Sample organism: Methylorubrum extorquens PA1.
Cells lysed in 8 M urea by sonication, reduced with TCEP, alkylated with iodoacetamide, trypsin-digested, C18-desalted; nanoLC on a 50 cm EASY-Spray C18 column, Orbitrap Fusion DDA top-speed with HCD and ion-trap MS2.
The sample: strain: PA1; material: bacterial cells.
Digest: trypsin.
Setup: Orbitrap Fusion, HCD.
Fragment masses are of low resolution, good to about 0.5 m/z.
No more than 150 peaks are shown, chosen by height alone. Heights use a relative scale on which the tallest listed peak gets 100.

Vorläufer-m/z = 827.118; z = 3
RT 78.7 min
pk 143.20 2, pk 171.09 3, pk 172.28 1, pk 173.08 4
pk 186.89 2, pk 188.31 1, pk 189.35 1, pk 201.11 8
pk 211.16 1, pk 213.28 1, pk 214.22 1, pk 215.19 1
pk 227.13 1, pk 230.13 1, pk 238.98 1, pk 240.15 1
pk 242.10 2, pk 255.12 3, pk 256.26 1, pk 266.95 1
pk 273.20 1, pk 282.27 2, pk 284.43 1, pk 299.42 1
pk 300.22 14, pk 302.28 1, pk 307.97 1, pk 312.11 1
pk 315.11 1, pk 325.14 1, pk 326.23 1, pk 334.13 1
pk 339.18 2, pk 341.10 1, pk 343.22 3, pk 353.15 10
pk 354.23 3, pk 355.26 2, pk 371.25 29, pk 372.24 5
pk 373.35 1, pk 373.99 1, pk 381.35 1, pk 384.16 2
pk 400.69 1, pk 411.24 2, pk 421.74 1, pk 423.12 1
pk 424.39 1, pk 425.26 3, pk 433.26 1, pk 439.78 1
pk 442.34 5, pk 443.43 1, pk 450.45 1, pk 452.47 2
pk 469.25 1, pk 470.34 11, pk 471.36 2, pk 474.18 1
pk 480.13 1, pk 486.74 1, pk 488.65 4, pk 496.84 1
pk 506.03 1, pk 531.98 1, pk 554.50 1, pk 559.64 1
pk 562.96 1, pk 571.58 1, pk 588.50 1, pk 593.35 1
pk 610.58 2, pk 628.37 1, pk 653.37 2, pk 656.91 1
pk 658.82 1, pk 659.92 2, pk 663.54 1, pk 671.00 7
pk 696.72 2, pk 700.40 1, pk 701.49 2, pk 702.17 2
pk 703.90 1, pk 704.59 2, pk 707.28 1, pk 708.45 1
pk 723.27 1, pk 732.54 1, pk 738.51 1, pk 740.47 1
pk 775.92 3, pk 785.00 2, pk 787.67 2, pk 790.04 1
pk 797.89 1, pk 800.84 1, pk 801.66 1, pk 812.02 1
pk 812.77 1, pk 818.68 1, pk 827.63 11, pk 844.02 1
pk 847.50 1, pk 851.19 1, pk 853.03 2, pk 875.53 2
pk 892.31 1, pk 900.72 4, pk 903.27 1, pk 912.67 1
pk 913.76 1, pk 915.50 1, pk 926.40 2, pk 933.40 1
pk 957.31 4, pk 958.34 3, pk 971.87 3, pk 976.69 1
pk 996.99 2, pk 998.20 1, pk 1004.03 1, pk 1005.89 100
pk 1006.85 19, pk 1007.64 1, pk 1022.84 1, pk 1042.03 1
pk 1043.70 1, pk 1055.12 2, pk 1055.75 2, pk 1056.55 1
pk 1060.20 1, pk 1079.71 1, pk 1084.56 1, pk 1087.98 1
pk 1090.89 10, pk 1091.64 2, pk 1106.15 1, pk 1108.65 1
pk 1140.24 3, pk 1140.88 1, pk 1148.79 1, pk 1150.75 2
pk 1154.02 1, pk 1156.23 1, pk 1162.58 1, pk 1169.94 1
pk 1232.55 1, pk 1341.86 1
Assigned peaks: y17^2 (900.72); y18^2 (957.31); y19^2 (1005.89); y20^2 (1055.12); y21^2 (1090.89); y22^2 (1140.24); b2 (201.11); b3 (300.22); b4 (371.25); b5 (470.34); b3-H2O (282.27); b4-H2O (353.15); a2 (173.08); a4 (343.22); a5 (442.34); b4-H2O iso1 (354.23); b4 iso1 (372.24); b5 iso1 (471.36)
Leading candidate: SLVAVPITGQMAARPAEEVAEIAR
Confidence: probable
Competing matches: n/a
Mods: none; Calculated mass: 2478.3264 Da; Intensity explained: 52%